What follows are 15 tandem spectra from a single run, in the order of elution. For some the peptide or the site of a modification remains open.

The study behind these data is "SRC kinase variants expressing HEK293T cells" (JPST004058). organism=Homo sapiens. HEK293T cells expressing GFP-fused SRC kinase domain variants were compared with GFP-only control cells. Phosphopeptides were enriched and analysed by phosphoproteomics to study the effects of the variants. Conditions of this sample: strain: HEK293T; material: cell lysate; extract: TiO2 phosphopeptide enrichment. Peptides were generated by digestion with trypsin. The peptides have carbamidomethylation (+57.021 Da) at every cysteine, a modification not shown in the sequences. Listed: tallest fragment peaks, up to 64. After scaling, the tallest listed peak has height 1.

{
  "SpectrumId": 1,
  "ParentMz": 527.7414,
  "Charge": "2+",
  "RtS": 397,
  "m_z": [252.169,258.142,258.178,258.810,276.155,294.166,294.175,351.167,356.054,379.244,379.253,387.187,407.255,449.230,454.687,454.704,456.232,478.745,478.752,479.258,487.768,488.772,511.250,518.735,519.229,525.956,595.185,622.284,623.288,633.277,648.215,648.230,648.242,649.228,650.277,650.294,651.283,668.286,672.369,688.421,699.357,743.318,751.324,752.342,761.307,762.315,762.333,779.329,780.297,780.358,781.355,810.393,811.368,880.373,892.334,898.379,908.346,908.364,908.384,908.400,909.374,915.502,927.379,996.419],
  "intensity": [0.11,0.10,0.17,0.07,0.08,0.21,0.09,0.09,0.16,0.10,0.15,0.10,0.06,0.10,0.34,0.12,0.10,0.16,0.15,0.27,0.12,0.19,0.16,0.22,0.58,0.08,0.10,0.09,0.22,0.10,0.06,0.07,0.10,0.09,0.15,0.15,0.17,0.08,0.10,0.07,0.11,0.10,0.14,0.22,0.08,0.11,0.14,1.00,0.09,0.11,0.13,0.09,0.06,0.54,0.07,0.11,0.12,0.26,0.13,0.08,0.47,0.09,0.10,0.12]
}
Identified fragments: {"y(2)-H2O": 258.142, "y(2)": 276.155, "b(2)": 294.166, "a(3)": 379.253, "y(3)-H2O": 387.187, "b(3)": 407.255, "b(6) 2+": 454.687, "parent-H3PO4 2+": 478.752, "parent-H2O 2+": 518.735, "parent-NH3 2+": 519.229, "a(4)": 622.284, "y(4)": 648.230, "b(4)": 650.277, "a(5)": 751.324, "y(5)": 761.307, "b(5)": 779.329, "y(6)-H2O": 880.373, "y(6)": 898.379, "b(6)": 908.364}
Top hit: RHLY[Phospho]EEK - 99%
Intensity explained: 44% | Bond coverage: 6 of 6 | Species: Homo sapiens

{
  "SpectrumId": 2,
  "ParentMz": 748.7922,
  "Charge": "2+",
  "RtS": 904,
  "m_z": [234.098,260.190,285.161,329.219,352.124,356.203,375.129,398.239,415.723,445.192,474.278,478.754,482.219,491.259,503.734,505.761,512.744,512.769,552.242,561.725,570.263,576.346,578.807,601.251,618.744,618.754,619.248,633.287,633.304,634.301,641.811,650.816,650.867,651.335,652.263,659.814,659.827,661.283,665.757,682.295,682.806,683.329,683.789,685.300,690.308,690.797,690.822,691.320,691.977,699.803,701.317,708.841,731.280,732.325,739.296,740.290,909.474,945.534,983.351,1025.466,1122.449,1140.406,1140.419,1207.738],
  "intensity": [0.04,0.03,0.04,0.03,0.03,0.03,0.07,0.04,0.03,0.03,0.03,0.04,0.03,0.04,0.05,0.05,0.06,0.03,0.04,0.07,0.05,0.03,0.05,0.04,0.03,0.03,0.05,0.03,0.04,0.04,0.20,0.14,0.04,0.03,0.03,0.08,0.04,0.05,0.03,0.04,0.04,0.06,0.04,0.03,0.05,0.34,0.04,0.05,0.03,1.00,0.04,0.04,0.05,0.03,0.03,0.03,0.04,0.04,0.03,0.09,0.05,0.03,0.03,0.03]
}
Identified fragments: {"y(2)": 260.190, "y(3)-H3PO4": 329.219, "b(3)": 375.129, "y(9)-H3PO4 2+": 512.744, "y(9) 2+": 561.725, "y(5)": 601.251, "y(10) 2+": 618.744, "y(10) 2+ isotope": 619.248, "parent-H3PO4 2+": 699.803, "parent-NH3 2+": 740.290, "b(8)": 983.351, "y(9)": 1122.449}
Top hit: MENPKES[Phospho]SSS[Phospho]LK - 55%; MENPKES[Phospho]SS[Phospho]SLK - 15%; MENPKESS[Phospho]SS[Phospho]LK - 10%

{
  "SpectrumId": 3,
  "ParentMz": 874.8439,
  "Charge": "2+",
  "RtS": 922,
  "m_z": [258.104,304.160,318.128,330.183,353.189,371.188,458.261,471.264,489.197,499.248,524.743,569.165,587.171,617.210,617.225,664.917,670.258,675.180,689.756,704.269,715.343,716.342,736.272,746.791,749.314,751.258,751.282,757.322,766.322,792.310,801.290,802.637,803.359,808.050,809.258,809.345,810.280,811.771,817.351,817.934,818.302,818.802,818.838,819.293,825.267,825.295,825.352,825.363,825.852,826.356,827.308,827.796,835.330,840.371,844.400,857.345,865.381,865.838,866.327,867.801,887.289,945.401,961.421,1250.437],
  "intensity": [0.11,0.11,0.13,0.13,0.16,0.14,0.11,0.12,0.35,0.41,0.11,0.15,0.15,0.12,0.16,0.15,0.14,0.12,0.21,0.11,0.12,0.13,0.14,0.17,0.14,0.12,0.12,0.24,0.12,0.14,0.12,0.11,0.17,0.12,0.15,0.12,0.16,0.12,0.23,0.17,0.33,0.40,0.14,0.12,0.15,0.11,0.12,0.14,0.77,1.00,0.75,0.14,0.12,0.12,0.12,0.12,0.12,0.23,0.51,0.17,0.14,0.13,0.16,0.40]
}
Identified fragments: {"b(2)": 258.104, "y(3)-H3PO4": 318.128, "b(3)-H2O": 353.189, "b(3)": 371.188, "y(5)-H3PO4": 489.197, "b(4)": 499.248, "y(5)-H2O": 569.165, "y(5)": 587.171, "y(11)-NH3 2+": 617.210, "y(12) 2+": 689.756, "b(6)-H2O": 715.343, "b(6)-NH3": 716.342, "b(14)-H3PO4 2+": 766.322, "parent-H3PO4 2+": 825.852, "parent-H3PO4 2+ isotope": 826.356, "b(7)-H2O": 844.400, "parent-H2O 2+": 865.838, "parent-NH3 2+": 866.327, "y(8)": 887.289, "y(11)": 1250.437}
Top hit: EQLQPHENGEGNS[Phospho]ET - 80%; EQLQPHENGEGNSET[Phospho] - 20%
Species: Homo sapiens

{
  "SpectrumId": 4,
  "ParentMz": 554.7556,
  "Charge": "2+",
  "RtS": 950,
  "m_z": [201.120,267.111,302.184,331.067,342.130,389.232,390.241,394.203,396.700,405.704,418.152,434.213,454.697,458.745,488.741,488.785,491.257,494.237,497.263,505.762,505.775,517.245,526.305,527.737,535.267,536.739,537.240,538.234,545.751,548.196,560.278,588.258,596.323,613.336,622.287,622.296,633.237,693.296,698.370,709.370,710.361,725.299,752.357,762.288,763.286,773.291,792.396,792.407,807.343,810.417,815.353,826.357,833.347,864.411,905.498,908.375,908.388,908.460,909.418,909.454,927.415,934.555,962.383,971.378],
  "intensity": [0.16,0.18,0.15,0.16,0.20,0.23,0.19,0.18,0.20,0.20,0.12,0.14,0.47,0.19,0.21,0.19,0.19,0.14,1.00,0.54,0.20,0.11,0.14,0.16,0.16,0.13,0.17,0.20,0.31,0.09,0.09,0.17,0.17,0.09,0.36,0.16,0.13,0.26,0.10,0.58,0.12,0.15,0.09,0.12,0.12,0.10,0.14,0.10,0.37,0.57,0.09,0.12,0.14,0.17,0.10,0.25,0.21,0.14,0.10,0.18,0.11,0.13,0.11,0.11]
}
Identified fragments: {"b(2)": 201.120, "y(3)": 389.232, "y(7)-H3PO4 2+": 405.704, "y(7) 2+": 454.697, "parent-H3PO4 2+": 505.762, "y(4)": 526.305, "parent-H2O 2+": 545.751, "b(6)-H3PO4": 622.296, "y(5)": 693.296, "y(6)-H3PO4": 709.370, "y(6)": 807.343, "y(7)-H3PO4": 810.417, "b(7)-H2O": 815.353, "b(7)": 833.347, "b(8)-H3PO4": 864.411, "y(7)": 908.388, "b(8)": 962.383}
Top hit: SLTNS[Phospho]HLEK - 98%
Intensity explained: 37% | Bond coverage: 7 of 8 | Species: Homo sapiens

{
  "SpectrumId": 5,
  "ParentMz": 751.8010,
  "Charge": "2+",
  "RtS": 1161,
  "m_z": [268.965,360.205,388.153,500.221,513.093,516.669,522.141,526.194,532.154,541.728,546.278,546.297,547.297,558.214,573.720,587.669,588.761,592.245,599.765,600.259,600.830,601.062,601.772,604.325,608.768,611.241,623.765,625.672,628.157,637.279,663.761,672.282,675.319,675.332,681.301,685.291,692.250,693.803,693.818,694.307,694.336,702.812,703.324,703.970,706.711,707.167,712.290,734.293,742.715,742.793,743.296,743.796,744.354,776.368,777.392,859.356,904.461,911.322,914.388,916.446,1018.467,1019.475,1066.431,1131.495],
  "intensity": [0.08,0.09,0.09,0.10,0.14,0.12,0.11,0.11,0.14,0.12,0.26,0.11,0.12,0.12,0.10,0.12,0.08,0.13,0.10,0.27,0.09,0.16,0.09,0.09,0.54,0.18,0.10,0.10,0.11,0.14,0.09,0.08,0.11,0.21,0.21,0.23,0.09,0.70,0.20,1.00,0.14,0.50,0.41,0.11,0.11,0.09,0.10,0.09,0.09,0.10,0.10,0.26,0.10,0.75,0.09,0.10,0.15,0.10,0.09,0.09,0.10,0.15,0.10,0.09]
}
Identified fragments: {"y(4)": 546.278, "y(10)-H3PO4 2+": 608.768, "y(5)": 675.319, "parent-H3PO4 2+": 702.812, "parent-H2O 2+": 742.793, "parent-NH3 2+": 743.296, "y(6)": 776.368, "y(8)": 1018.467}
Top hit: STS[Phospho]ENQTEWNAR - 75%; S[Phospho]TSENQTEWNAR - 20%
Species: Homo sapiens

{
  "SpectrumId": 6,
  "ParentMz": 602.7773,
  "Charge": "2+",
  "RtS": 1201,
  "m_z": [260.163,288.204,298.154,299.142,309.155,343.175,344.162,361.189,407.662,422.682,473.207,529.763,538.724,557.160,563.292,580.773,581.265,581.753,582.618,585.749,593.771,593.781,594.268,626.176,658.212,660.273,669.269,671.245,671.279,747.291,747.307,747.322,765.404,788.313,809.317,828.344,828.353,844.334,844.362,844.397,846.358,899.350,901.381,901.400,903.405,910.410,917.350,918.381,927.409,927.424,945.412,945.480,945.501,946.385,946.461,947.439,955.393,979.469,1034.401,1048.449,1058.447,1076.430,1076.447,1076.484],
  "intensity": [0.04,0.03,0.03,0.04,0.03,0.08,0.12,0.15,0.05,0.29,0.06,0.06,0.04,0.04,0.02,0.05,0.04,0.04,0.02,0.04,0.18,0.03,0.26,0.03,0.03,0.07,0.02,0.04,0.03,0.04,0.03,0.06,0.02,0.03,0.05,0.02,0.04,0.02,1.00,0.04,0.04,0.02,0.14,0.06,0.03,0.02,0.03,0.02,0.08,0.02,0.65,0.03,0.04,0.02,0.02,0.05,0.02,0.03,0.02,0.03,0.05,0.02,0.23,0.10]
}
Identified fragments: {"y(2)": 288.204, "b(3)-H2O": 343.175, "b(3)-NH3": 344.162, "b(3)": 361.189, "y(6) 2+": 422.682, "y(7) 2+": 473.207, "y(8) 2+": 538.724, "parent-H2O 2+": 593.771, "parent-NH3 2+": 594.268, "y(4)": 660.273, "y(5)": 747.307, "b(6)": 788.313, "y(6)": 844.362, "b(7)-H2O": 899.350, "b(7)": 917.350, "y(7)-H2O": 927.409, "y(7)": 945.412, "y(8)-H2O": 1058.447, "y(8)": 1076.447}
Top hit: KMTPSY[Phospho]EIR - 99%
Intensity explained: 67% | Bond coverage: 7 of 8 | Species: Homo sapiens

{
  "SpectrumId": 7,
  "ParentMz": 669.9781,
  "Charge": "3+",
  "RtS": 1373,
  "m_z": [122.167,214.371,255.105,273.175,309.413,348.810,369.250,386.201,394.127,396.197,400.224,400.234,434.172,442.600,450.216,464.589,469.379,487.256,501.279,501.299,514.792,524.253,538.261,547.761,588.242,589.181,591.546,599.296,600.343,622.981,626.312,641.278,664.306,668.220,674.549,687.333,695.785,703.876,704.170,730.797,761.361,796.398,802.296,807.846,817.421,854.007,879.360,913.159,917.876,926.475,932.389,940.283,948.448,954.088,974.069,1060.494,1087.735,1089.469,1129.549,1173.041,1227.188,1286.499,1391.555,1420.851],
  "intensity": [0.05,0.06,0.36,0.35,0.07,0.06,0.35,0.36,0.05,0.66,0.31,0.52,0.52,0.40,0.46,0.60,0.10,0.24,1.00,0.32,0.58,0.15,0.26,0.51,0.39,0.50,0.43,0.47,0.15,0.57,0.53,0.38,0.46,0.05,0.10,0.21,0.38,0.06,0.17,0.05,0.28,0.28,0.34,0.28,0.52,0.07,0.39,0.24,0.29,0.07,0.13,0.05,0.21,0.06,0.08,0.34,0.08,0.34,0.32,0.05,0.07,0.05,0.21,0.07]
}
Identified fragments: {"b(3)-H2O": 255.105, "b(4)": 386.201, "y(3)": 400.234, "b(5)": 487.256, "y(4)": 501.279, "y(5)": 600.343, "parent-NH3 3+": 664.306, "b(8)": 879.360, "y(8)-H2O": 926.475, "b(9)-H2O": 932.389, "y(10)": 1129.549, "b(13)-NH3": 1391.555}
Top hit: QGSITS[Phospho]PQANEQSVTPQR - 85%
Intensity explained: 23% | Bond coverage: 6 of 17 | Species: Homo sapiens

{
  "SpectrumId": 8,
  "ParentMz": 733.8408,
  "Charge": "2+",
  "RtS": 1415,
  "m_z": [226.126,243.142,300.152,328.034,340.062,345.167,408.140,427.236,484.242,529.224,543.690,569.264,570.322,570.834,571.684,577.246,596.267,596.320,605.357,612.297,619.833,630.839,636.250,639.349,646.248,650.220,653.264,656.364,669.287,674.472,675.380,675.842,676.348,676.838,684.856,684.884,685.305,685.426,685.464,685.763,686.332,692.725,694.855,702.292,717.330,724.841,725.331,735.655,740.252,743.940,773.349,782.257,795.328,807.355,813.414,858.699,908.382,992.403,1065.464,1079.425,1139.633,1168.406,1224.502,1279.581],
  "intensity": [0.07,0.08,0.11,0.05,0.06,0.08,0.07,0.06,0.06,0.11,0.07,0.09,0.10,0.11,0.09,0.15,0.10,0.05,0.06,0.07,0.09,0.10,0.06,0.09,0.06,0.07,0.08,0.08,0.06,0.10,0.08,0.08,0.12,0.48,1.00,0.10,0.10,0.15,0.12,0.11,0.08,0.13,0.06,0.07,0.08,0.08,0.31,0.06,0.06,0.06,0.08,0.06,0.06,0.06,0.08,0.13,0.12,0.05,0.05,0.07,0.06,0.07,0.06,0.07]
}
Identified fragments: {"b(2)": 328.034, "y(10) 2+": 570.322, "parent-H3PO4 2+": 684.856, "y(6)": 685.426, "parent-H2O 2+": 724.841, "parent-NH3 2+": 725.331, "b(6)": 782.257, "b(9)": 1079.425, "y(10)": 1139.633}
Top hit: CS[Phospho]PDNKPSLQIK - 90%
Intensity explained: 28% | Bond coverage: 3 of 11 | Species: Homo sapiens

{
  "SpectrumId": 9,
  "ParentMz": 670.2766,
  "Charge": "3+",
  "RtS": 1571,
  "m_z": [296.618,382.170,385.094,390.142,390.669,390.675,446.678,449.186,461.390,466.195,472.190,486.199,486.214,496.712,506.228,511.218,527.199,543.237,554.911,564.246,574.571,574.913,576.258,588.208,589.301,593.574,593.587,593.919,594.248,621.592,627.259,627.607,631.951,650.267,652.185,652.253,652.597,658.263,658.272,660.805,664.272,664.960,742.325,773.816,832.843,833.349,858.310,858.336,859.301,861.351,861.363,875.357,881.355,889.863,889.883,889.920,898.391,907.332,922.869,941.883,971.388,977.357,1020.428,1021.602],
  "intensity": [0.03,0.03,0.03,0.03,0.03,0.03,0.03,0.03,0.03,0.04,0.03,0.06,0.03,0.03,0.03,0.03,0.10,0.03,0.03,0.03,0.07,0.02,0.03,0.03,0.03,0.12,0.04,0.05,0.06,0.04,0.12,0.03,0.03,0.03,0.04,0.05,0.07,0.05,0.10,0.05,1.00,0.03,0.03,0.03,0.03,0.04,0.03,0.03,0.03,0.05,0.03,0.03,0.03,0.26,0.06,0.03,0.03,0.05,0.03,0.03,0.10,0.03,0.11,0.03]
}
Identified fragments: {"y(2)": 390.142, "y(7) 2+": 486.199, "y(3)": 527.199, "y(13) 3+": 574.571, "b(10) 2+": 576.258, "y(14) 3+": 593.574, "y(15) 3+": 627.259, "y(10) 2+": 660.805, "parent-H2O 3+": 664.272, "y(11)-NH3 2+": 773.816, "y(12) 2+": 832.843, "y(12) 2+ isotope": 833.349, "y(6)": 858.310, "y(13) 2+": 861.351, "y(14)-NH3 2+": 881.355, "y(14) 2+": 889.863, "b(8)-H2O": 907.332, "y(7)": 971.388, "b(9)-H2O": 1020.428}
Top hit: ETGGTY[Phospho]HVILDESHY[Phospho]K - 98%
Intensity explained: 59% | Bond coverage: 9 of 15

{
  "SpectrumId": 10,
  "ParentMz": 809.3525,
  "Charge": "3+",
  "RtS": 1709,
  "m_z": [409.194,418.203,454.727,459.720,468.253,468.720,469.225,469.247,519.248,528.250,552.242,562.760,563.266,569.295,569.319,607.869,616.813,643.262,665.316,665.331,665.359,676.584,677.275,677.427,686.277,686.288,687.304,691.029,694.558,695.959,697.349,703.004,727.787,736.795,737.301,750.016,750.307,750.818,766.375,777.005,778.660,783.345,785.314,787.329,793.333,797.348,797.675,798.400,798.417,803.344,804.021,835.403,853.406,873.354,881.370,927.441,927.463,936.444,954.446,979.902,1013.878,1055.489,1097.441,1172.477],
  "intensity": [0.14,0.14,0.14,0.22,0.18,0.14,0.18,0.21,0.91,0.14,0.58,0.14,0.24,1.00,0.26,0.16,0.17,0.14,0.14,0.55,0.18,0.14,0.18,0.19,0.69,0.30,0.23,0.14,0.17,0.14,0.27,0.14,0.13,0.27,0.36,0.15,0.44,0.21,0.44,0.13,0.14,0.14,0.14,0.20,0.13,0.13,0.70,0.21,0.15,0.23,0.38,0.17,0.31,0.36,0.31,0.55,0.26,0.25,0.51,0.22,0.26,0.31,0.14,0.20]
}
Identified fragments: {"b(8)-H2O 2+": 418.203, "y(4)": 468.253, "b(9)-H2O 2+": 468.720, "b(10)-H2O 2+": 519.248, "b(10) 2+": 528.250, "b(5)": 552.242, "b(11)-H2O 2+": 562.760, "y(5)": 569.295, "b(6)": 665.331, "y(11)-H2O 2+": 677.275, "y(11) 2+": 686.277, "y(6)": 697.349, "y(12)-H2O 2+": 727.787, "y(12) 2+": 736.795, "y(12) 2+ isotope": 737.301, "b(13) 2+": 750.307, "b(7)": 766.375, "y(13) 2+": 787.329, "y(7)": 798.400, "parent-H2O 3+": 803.344, "b(8)-H2O": 835.403, "b(8)": 853.406, "y(15) 2+": 881.370, "y(8)": 927.441, "b(9)-H2O": 936.444, "b(9)": 954.446, "b(17) 2+": 979.902, "b(10)": 1055.489}
Top hit: HGDEIITSTTSNY[Phospho]ETQTFSSK - 80%; HGDEIITSTTS[Phospho]NYETQTFSSK - 15%
Species: Homo sapiens

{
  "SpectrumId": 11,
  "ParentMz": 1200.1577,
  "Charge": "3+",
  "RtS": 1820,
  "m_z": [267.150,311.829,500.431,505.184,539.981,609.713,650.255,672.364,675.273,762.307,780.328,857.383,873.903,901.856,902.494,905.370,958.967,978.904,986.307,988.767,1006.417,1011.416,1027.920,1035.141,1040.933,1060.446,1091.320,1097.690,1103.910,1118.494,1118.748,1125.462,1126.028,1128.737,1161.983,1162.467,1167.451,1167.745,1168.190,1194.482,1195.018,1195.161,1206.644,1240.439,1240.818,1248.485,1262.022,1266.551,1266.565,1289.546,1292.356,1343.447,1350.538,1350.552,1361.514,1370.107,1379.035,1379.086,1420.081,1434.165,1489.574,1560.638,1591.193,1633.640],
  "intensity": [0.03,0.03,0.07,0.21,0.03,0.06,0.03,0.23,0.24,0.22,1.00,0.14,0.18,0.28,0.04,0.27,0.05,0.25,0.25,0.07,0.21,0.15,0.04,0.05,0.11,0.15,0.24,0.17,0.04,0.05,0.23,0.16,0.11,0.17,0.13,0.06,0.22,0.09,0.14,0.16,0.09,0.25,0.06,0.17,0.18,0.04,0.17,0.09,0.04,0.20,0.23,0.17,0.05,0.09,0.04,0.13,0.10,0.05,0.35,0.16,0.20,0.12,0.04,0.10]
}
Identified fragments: {"b(5)": 505.184, "y(15) 2+": 780.328, "y(17) 2+": 905.370, "y(19) 2+": 1011.416, "y(21) 2+": 1125.462, "y(22)-NH3 2+": 1167.451, "parent-NH3 3+": 1194.482, "b(12)": 1248.485, "y(24) 2+": 1262.022, "y(27)-H3PO4 2+": 1370.107, "b(15)-NH3": 1560.638}
Top hit: SNDSTEQNLSDGTPMPDSYPTTPSSTDAATSES[Phospho]K - 20%; SNDSTEQNLSDGTPMPDSYPTTPSSTDAATS[Phospho]ESK - 20%; SNDSTEQNLSDGTPMPDSYPTTPSSTDAAT[Phospho]SESK - 10%

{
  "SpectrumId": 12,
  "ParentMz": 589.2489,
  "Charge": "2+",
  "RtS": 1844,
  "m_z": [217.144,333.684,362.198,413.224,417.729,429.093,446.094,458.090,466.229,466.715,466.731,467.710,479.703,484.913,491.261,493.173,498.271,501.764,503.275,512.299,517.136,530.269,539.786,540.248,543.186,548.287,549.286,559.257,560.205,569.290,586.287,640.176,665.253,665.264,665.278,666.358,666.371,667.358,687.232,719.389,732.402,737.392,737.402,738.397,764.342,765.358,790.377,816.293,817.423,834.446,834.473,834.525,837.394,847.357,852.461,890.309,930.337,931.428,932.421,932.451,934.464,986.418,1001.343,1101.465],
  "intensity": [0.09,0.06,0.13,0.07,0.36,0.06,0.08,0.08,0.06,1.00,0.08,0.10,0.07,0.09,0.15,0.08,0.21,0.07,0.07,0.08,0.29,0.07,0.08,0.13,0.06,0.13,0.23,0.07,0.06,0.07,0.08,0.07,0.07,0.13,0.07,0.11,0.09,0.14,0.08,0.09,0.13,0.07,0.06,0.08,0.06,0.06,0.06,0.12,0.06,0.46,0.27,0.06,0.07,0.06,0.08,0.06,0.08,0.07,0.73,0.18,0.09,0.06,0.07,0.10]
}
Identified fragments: {"y(3)": 362.198, "b(3)": 446.094, "y(7)-NH3 2+": 479.703, "b(4)": 517.136, "y(4)-H2O": 530.269, "y(4)": 548.287, "y(6)": 732.402, "b(6)": 816.293, "b(7)": 930.337}
Top hit: SDY[Phospho]AIWNTK - 85%
Intensity explained: 13% | Bond coverage: 5 of 8 | Species: Homo sapiens

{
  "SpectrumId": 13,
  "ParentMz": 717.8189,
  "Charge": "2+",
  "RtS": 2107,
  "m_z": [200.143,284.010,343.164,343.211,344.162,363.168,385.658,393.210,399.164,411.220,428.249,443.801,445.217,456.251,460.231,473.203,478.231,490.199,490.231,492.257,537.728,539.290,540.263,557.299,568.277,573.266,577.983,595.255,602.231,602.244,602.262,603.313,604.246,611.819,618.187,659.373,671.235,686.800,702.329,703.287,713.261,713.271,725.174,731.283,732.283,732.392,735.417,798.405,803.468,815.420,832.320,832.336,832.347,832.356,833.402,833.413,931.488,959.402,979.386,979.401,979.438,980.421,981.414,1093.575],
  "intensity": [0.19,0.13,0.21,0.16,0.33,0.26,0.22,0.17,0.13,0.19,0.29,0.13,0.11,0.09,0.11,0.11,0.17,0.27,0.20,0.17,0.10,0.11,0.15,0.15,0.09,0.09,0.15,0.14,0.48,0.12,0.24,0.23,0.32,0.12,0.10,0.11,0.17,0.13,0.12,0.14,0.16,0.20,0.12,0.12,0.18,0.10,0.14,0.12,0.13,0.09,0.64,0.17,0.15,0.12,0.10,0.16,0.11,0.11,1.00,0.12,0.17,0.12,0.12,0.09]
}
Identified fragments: {"b(3)": 343.164, "a(4)": 428.249, "b(4)": 456.251, "y(7) 2+": 490.199, "internal DNIF": 490.231, "y(8)-H2O 2+": 537.728, "y(9)-NH3 2+": 595.255, "y(4)": 602.231, "b(5)": 603.313, "y(5)-H2O": 713.261, "y(5)": 731.283, "y(6)": 832.320, "b(7)": 833.402, "y(7)": 979.386}
Top hit: IDNIFTEPY[Phospho]SR - 99%
Intensity explained: 35% | Bond coverage: 5 of 10 | Species: Homo sapiens

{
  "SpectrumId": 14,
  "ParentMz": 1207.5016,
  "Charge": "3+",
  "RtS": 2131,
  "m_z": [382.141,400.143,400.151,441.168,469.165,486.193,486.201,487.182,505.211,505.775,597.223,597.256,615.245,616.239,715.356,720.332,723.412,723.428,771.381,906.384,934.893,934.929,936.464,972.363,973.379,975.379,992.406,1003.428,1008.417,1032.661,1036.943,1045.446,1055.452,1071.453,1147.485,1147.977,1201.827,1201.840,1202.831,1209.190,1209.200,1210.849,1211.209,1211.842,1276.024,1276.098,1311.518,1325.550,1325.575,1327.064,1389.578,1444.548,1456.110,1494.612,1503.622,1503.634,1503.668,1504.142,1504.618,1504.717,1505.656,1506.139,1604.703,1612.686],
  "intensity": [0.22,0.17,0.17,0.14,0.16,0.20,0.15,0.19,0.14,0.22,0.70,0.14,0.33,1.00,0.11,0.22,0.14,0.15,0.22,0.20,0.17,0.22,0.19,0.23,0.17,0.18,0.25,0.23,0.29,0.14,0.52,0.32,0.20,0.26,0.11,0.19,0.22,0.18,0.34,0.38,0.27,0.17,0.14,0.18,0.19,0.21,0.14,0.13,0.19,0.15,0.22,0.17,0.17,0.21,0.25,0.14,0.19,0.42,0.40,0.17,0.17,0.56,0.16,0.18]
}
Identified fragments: {"b(5)-H2O": 382.141, "b(5)": 400.143, "b(6)-H2O": 469.165, "internal QPME": 486.201, "b(6)": 487.182, "y(10) 2+": 505.775, "b(7)-H2O": 597.223, "b(7)": 615.245, "y(7)": 723.412, "y(17) 2+": 906.384, "y(18) 2+": 934.893, "b(10)": 972.363, "y(19) 2+": 1008.417, "y(20) 2+": 1036.943, "b(11)": 1071.453, "parent-NH3 3+": 1201.827, "b(13)-NH3": 1311.518, "y(26) 2+": 1389.578, "y(28)-H2O 2+": 1494.612, "y(28) 2+": 1503.634, "y(28) 2+ isotope": 1504.142}
Top hit: [Gln->pyro-Glu]-QGSGSSQPMEVQEGYGFGSGDDPY[Phospho]SSAEPHVSGVK - 90%
Intensity explained: 35% | Bond coverage: 12 of 34 | Species: Homo sapiens

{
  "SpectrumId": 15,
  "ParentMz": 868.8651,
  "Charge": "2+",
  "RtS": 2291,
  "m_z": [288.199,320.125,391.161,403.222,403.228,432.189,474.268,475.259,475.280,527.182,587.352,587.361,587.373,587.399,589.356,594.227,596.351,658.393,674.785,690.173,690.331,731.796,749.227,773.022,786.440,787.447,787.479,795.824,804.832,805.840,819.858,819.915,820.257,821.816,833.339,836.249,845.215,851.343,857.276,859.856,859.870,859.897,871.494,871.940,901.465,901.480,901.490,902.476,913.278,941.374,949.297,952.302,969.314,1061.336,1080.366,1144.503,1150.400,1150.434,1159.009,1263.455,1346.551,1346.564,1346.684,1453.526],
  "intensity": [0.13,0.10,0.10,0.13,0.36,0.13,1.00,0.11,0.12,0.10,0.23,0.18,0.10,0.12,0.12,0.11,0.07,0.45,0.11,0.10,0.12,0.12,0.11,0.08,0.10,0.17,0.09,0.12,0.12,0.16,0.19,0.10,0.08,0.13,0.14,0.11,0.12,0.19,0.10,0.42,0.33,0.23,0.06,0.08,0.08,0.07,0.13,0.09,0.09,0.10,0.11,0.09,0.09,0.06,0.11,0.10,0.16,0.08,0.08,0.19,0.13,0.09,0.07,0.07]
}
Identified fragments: {"y(2)": 288.199, "internal GFD": 320.125, "b(4)": 391.161, "y(3)": 403.228, "y(4)": 474.268, "y(5)": 587.352, "y(6)": 658.393, "y(7)": 786.440, "y(13)-H2O 2+": 795.824, "y(13) 2+": 804.832, "parent-H3PO4 2+": 819.858, "y(14) 2+": 833.339, "b(7)": 836.249, "parent-H2O 2+": 859.856, "y(8)": 901.480, "b(9)-H2O": 1061.336, "y(9)": 1144.503, "b(11)": 1263.455, "y(11)": 1346.564}
Top hit: AGFDSDY[Phospho]DQALADIR - 99%
Intensity explained: 44% | Bond coverage: 11 of 14 | Species: Homo sapiens